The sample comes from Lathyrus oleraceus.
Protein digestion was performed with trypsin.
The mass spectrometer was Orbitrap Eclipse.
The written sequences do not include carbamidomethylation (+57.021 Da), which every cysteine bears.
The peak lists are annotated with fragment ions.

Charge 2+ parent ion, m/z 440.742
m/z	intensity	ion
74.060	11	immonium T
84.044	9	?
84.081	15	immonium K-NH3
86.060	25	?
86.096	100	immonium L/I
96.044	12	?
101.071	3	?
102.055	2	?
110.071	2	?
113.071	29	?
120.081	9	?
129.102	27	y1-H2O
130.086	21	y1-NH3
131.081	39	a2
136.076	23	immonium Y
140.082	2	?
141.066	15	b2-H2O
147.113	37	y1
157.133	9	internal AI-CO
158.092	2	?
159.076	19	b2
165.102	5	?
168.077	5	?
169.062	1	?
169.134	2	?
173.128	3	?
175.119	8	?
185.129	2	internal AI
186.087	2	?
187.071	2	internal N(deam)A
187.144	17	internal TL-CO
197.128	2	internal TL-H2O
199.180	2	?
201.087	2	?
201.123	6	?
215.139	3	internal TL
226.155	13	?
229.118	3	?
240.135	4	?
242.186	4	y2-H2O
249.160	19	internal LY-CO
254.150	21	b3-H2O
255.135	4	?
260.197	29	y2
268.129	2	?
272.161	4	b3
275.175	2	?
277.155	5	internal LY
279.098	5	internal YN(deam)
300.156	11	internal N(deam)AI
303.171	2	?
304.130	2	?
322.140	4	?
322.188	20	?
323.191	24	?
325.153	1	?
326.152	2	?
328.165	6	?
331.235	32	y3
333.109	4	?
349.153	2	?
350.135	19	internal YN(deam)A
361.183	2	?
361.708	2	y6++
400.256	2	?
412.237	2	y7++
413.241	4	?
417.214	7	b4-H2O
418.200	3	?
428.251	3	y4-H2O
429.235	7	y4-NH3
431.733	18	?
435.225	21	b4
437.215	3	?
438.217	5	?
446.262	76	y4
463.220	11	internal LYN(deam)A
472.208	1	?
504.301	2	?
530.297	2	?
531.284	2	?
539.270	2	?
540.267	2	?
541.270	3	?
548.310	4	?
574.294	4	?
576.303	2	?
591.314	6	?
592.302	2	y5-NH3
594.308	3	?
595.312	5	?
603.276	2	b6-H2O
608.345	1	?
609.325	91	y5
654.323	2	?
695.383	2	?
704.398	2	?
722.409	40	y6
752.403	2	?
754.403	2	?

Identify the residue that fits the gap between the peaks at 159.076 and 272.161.
That is a gap of 113.085, so it matches leucine or isoleucine (L/I) (residue mass 113.084).

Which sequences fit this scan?
GTLYN(deam)AIK
Certainty: 99%

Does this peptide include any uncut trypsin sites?
No site was missed.

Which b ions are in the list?
b2, b3 and b4.